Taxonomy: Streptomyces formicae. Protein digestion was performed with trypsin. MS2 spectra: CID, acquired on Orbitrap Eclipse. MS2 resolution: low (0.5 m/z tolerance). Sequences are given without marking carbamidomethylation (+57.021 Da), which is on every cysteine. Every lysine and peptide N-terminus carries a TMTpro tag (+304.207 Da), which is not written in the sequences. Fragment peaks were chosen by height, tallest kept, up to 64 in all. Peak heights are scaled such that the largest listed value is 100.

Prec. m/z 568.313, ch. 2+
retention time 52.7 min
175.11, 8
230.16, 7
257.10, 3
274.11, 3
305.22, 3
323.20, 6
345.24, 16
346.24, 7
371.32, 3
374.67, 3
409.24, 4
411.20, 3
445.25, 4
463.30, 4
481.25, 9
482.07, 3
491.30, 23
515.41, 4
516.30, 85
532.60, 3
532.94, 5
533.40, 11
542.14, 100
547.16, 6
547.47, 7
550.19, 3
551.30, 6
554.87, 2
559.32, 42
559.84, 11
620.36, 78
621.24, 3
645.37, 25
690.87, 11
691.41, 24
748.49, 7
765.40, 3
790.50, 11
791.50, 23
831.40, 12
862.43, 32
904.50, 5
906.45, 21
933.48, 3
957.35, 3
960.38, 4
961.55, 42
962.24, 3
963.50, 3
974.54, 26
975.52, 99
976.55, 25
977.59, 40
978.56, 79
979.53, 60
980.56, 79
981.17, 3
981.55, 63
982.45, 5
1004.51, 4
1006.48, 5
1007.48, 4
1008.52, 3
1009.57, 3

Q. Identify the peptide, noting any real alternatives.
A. WEAGNVR [near certain, 99%]

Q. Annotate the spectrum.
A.
516.30: y_5
620.36: b_2
559.32: p-18^2
961.55: b_6
862.43: b_5
645.37: y_6
691.41: b_3
491.30: b_1
175.11: y_1
748.49: b_4
323.20: y_6^2
463.30: a_1
445.25: y_4
257.10: y_2-17
274.11: y_2
933.48: a_6
621.24: b_2 M+1

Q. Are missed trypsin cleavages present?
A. No, none.

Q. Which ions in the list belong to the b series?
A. b1, b2, b3, b4, b5 and b6.

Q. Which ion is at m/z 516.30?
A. The ion y_5 gives the peak at m/z 516.30; it corresponds to the last 5 residues (AGNVR), charge 1+.

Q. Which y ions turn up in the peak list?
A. y1, y2, y4, y5 and y6.